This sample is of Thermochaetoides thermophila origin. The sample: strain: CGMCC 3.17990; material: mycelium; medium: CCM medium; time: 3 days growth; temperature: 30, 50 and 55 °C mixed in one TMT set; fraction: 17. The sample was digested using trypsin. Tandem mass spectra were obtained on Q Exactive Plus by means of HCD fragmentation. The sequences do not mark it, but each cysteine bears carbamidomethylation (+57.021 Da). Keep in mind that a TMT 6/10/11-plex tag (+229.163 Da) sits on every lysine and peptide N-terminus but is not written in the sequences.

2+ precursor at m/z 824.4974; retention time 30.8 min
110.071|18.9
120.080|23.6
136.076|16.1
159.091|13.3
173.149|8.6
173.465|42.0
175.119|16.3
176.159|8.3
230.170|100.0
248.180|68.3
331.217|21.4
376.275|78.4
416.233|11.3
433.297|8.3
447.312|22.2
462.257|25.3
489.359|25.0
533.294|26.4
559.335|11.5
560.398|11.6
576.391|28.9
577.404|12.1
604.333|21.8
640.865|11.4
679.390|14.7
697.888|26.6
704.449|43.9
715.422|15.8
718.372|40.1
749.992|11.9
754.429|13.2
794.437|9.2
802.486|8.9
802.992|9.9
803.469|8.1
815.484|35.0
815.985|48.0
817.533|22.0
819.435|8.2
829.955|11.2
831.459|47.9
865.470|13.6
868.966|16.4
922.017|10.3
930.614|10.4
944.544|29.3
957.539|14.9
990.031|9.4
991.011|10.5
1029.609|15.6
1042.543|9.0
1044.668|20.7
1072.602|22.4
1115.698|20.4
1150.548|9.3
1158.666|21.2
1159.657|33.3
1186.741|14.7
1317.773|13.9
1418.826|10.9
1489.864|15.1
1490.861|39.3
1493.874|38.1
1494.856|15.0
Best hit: TMAANLIQSLK
Probability correct: 0.99
Runners-up: none
Error: +0.4 ppm
Matched intensity: 50%
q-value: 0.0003
Protein match: Conserved oligomeric Golgi complex subunit 8 (CTHT_0003010, G0RZH8)
Location: 194-204
Taxon: Chaetomium thermophilum
Precursor neutral mass: 1646.980 Da
Interpreted peaks:
110.071|18.9 = ?
120.080|23.6 = ?
136.076|16.1 = ?
159.091|13.3 = ?
173.149|8.6 = ?
173.465|42.0 = ?
175.119|16.3 = ?
176.159|8.3 = ?
230.170|100.0 = whole tag
248.180|68.3 = ?
331.217|21.4 = b1+
376.275|78.4 = y1+
416.233|11.3 = ?
433.297|8.3 = ?
447.312|22.2 = ?
462.257|25.3 = b2+
489.359|25.0 = y2+
533.294|26.4 = b3+
559.335|11.5 = ?
560.398|11.6 = ?
576.391|28.9 = y3+
577.404|12.1 = ?
604.333|21.8 = b4+
640.865|11.4 = ?
679.390|14.7 = ?
697.888|26.6 = ?
704.449|43.9 = y4+
715.422|15.8 = ?
718.372|40.1 = b5+
749.992|11.9 = ?
754.429|13.2 = ?
794.437|9.2 = ?
802.486|8.9 = ?
802.992|9.9 = ?
803.469|8.1 = a6+
815.484|35.0 = prec-H2O++
815.985|48.0 = prec-NH3++
817.533|22.0 = y5+
819.435|8.2 = ?
829.955|11.2 = ?
831.459|47.9 = b6+
865.470|13.6 = ?
868.966|16.4 = ?
922.017|10.3 = ?
930.614|10.4 = y6+
944.544|29.3 = b7+
957.539|14.9 = ?
990.031|9.4 = ?
991.011|10.5 = ?
1029.609|15.6 = ?
1042.543|9.0 = ?
1044.668|20.7 = y7+
1072.602|22.4 = b8+
1115.698|20.4 = y8+
1150.548|9.3 = ?
1158.666|21.2 = ?
1159.657|33.3 = ?
1186.741|14.7 = y9+
1317.773|13.9 = y10+
1418.826|10.9 = ?
1489.864|15.1 = ?
1490.861|39.3 = ?
1493.874|38.1 = ?
1494.856|15.0 = ?